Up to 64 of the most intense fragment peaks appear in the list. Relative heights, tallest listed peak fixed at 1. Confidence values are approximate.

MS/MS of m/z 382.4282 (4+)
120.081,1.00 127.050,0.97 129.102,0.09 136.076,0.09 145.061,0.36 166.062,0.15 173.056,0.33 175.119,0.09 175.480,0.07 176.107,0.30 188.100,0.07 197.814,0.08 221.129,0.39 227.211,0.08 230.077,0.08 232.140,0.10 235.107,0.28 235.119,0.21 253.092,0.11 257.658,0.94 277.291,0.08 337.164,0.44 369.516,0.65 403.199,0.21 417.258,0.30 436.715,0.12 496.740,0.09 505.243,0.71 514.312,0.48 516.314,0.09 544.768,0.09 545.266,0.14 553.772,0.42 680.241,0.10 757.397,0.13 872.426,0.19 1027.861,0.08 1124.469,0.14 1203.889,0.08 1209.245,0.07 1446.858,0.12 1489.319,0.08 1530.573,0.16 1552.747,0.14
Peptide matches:
1) GDFTPHDNEPGKGR (99%)
Modified residues: none; Formula: C64H95N21O23; Monoisotopic mass: 1525.6910 Da; Mass error: -4.8 ppm; Taxon: Homo sapiens; Observed mass: 1525.684 Da; Termini: one end was not made by the enzyme
Fragment annotation: 120.08 [immonium F], 257.66 [y5^2], 505.24 [y9^2], 369.52 [y10^3], 514.31 [y5], 337.16 [y9^3], 553.77 [y10^2], 145.06 [a2], 173.06 [b2], 417.26 [y4], 403.20 [y11^3], 235.12 [internal PH], 872.43 [y8], 757.40 [y7], 436.72 [y8^2], 253.09 [internal HD], 232.14 [y2], 544.77 [y10-H2O^2], 175.12 [y1], 230.08 [internal DN]

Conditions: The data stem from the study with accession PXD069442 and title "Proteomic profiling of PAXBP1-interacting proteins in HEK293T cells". Sample source (organism): Homo sapiens. Proteolysis: trypsin. The fragmentation method was HCD, and the measurements were made on Orbitrap Fusion.